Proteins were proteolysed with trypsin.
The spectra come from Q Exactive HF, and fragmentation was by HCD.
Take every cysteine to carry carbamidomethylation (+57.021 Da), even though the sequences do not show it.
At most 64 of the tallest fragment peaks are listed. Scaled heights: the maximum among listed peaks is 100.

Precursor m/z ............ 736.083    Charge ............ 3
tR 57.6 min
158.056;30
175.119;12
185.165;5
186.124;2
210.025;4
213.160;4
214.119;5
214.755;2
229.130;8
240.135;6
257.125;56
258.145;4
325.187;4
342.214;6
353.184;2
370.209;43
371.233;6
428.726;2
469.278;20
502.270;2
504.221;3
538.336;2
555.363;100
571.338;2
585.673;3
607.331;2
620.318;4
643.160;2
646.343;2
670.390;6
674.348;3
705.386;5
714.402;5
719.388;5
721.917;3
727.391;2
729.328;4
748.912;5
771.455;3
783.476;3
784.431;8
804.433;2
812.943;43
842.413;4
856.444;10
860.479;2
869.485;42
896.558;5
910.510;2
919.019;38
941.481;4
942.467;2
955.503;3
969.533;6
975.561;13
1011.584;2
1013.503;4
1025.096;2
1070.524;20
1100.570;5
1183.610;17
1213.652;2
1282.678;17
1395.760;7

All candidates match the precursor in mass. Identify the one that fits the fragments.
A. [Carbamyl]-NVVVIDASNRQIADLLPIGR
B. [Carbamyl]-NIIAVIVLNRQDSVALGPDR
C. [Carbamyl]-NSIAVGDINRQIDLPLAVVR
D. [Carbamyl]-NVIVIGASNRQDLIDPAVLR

D fits best.

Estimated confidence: good
Assignments: 158.056 b1, 175.119 y1, 185.165 VI-CO internal, 213.160 VI internal, 229.130 a2, 257.125 b2, 342.214 a3, 353.184 b3-NH3, 370.209 b3, 469.278 b4, 538.336 y5-NH3, 555.363 y5, 670.390 y6, 748.912 y13^2, 783.476 y7, 784.431 y14^2, 804.433 y15-NH3^2, 812.943 y15^2, 860.479 y16-H2O^2, 869.485 y16^2, 896.558 y8, 910.510 y17-NH3^2, 919.019 y17^2, 975.561 y18^2, 1011.584 y9, 1025.096 y19^2